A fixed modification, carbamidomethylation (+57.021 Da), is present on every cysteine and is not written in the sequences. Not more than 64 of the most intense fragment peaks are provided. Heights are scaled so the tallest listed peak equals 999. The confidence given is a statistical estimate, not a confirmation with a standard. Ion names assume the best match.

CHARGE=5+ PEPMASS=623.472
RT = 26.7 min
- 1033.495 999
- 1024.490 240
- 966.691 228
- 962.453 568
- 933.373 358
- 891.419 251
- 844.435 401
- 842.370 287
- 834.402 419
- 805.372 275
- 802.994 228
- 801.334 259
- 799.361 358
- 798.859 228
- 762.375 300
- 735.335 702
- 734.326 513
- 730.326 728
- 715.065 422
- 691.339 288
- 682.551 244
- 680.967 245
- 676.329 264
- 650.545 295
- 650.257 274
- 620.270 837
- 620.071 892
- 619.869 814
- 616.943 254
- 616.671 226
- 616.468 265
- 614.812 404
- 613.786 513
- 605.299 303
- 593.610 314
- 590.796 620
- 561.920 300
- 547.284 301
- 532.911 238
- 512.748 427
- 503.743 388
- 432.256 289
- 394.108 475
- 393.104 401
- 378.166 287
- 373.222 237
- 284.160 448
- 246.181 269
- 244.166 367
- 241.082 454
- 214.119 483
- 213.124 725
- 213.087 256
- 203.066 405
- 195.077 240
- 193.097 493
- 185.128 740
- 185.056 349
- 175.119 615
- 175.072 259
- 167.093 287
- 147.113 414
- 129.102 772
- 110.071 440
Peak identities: 175.119 (y1 +R), 432.256 (y3 +KE), 547.284 (y4 +D), 676.329 (y5 +E), 805.372 (y6 +E), 730.326 (y11++), 798.859 (y12++ +H), 532.911 (y12+++), 842.370 (y13++ +S), 561.920 (y13+++), 680.967 (y16+++ +DEI), 801.334 (b6), 241.082 (b2-NH3), 650.257 (b11-H2O++), 619.869 (parent-H2O^5), 620.071 (parent-NH3^5), 110.071 (imm(H)), 620.270 (parent-NH3^5 isotope), 799.361 (y12++ isotope)
ID: QEEEREQGSDEISHHEKMEEEDKER
Probability: 90%
Theoretical neutral mass: 3112.3276 Da
Species: Homo sapiens
Neutral mass: 3112.324 Da
Residues whose order the peaks leave open: Q1-E6, Q7-S9, D10-I12, H15-E19, K23-E24

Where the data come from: The sample was taken from Homo sapiens. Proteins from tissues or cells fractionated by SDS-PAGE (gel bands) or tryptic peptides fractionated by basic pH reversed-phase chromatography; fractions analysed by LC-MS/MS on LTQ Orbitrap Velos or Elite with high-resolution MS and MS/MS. Conditions of this sample: clinical group: histologically normal; time: adult; material: urinary bladder; extract: SDS-PAGE gel protein fractionation; method: gel fractionation, LTQ Orbitrap Elite; fraction: 10. Enzyme: trypsin. Fragmentation was carried out by HCD.